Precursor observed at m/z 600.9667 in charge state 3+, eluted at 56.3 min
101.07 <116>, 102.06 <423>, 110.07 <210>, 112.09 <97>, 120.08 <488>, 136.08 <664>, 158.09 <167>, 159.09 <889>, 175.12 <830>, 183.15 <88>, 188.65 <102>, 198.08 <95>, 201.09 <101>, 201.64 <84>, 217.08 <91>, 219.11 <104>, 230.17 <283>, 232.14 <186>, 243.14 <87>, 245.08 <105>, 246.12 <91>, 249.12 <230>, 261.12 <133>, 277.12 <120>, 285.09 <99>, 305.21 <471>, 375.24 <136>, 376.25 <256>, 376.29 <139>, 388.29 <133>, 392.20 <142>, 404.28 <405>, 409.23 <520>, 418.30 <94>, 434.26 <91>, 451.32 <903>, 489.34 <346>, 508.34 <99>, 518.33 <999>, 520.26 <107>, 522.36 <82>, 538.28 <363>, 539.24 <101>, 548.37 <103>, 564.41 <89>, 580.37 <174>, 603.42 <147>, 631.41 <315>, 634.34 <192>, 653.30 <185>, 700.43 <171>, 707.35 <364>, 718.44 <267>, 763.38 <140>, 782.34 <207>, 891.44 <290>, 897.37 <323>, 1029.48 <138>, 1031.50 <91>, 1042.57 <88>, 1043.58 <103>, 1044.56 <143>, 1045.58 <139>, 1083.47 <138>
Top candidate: [+304.2071]-VNLSWDEDEPHR, confident, 99%
Precursor error: +1.1 ppm
Explained intensity: 50%
Explained peaks: 518.33 b(2), 159.09 Imm-W, 175.12 y(1), 409.23 y(3), 305.21 cleaved tag, 102.06 Imm-E, 404.28 b(1), 538.28 y(4), 897.37 y(7), 631.41 b(3), 718.44 b(4), 110.07 Imm-H, 782.34 y(6), 653.30 y(5), 700.43 b(4)-H2O, 158.09 y(1)-NH3, 603.42 a(3), 392.20 y(3)-NH3, 376.29 a(1), 520.26 y(4)-H2O, 245.08 int(DE), 112.09 Imm-R-NH3, 217.08 int(DE-CO)

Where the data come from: The sample comes from Arabidopsis thaliana. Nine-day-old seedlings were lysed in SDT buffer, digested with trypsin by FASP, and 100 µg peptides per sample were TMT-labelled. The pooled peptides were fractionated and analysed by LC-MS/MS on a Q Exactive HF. Proteins were cut into peptides with trypsin. Which instrument and fragmentation? Q Exactive HF and HCD.